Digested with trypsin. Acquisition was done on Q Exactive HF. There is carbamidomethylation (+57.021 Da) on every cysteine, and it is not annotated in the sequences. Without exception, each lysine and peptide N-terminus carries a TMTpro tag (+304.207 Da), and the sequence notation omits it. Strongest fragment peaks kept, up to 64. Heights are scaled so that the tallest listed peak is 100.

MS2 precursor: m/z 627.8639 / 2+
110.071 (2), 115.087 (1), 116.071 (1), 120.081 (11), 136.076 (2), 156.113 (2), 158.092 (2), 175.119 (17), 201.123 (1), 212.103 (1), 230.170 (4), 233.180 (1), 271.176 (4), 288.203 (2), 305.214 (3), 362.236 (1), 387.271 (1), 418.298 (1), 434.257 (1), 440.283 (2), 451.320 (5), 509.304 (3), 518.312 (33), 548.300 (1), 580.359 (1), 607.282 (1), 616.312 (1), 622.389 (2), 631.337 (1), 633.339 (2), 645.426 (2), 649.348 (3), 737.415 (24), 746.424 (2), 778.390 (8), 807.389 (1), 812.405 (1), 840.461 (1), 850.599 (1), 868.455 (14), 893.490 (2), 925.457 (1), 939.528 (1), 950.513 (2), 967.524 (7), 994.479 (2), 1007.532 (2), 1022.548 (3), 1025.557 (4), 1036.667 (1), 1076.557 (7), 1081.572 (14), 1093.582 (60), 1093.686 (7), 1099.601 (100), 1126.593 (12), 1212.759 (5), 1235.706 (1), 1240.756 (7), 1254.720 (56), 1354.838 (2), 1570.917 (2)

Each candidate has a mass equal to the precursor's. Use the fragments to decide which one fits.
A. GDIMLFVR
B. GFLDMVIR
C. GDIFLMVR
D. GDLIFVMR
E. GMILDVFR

B fits best.

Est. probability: 0.99
Explained peaks:
  120.08 imm. F
  158.09 y1-NH3
  175.12 y1
  271.18 y2-NH3
  288.20 y2
  305.21 intact tag
  362.24 b1
  387.27 y3
  509.30 b2
  518.31 y4
  616.31 y5-NH3
  622.39 b3
  633.34 y5
  737.42 b4
  746.42 y6
  840.46 a5
  868.46 b5
  893.49 y7
  939.53 a6
  967.52 b6
  1254.72 prec